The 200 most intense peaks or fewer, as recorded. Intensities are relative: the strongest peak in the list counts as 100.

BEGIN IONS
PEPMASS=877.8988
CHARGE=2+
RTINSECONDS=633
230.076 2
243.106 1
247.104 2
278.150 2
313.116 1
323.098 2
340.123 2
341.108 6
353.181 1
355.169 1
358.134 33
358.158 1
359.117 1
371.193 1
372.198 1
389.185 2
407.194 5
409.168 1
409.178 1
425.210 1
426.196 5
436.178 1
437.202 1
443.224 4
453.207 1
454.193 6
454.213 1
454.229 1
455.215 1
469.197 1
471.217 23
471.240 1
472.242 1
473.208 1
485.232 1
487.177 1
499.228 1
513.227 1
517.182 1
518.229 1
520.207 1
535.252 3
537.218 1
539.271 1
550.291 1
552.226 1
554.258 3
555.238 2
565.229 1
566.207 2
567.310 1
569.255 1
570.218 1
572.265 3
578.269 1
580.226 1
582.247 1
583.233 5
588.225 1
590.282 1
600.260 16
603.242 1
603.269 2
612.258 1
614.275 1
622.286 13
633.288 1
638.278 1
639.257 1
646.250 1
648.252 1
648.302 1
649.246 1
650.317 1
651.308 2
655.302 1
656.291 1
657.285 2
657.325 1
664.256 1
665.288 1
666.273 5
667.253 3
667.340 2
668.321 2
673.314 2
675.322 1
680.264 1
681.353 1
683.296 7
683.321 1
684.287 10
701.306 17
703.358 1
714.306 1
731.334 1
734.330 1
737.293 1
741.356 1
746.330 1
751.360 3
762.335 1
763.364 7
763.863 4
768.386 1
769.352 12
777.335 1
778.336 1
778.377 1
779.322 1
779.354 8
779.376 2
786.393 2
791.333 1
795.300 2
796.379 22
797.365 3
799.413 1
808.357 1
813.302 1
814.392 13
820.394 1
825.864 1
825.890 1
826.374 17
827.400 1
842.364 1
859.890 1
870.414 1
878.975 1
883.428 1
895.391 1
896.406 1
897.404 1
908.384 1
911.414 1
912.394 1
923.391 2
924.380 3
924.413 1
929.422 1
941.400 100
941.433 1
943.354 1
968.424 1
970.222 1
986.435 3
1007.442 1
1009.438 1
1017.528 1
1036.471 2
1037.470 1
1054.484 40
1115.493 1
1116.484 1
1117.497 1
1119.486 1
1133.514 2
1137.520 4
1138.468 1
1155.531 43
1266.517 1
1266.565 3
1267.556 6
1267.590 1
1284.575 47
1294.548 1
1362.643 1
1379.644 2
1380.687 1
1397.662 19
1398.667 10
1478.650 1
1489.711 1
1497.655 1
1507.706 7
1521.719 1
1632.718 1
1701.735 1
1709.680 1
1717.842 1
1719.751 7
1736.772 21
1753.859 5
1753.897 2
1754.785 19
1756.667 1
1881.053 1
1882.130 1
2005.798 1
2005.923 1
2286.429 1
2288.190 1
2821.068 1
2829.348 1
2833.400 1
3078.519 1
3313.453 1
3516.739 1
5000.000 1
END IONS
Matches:
#1 DNQIETLN(deam)GFSQEMK | very high
Modifications: deamidation on N8 | Chemical formula: C73H115N19O29S | Precursor mass error: +0.1 ppm | Explained intensity: 76% | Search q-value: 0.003 | Protein's organism: Mus musculus | Stretches of unproven order: D1-N2, M14-K15
Assigned peaks: 230.076 [b2], 243.106 [internal NQ], 278.150 [y2], 340.123 [b3-H2O], 341.108 [b3-NH3], 353.181 [internal QIE-H2O], 358.134 [b3], 371.193 [internal QIE], 389.185 [y3-H2O], 407.194 [y3], 443.224 [a4], 453.207 [b4-H2O], 454.193 [b4-NH3], 471.217 [b4], 472.242 [internal QIET], 485.232 [internal NQIE], 518.229 [y4-NH3], 535.252 [y4], 572.265 [a5], 578.269 [y10++], 582.247 [b5-H2O], 583.233 [b5-NH3], 600.260 [b5], 622.286 [y5], 673.314 [a6], 683.296 [b6-H2O], 684.287 [b6-NH3], 701.306 [b6], 763.364 [y13++], 763.863 [y13++ M+1], 769.352 [y6], 786.393 [a7], 796.379 [b7-H2O], 797.365 [b7-NH3], 808.357 [y7-H2O], 814.392 [b7], 826.374 [y7], 911.414 [b8-H2O], 912.394 [b8-NH3], 923.391 [y8-H2O], 924.380 [y8-NH3], 929.422 [b8], 941.400 [y8], 968.424 [b9-H2O], 986.435 [b9], 1036.471 [y9-H2O], 1037.470 [y9-H2O M+1], 1054.484 [y9], 1115.493 [b10-H2O], 1133.514 [b10], 1137.520 [y10-H2O], 1155.531 [y10], 1266.565 [y11-H2O], 1267.556 [y11-NH3], 1284.575 [y11], 1379.644 [y12-H2O], 1397.662 [y12], 1398.667 [y12 M+1], 1507.706 [y13-H2O], 1754.785 [prec]

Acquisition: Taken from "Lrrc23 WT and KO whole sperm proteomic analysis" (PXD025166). This one is from Mus musculus. Experimental condition: material: sperm; genotype: wild type; extract: urea lysate, trypsin digest. Protein cleavage by trypsin. These spectra were measured on timsTOF Pro.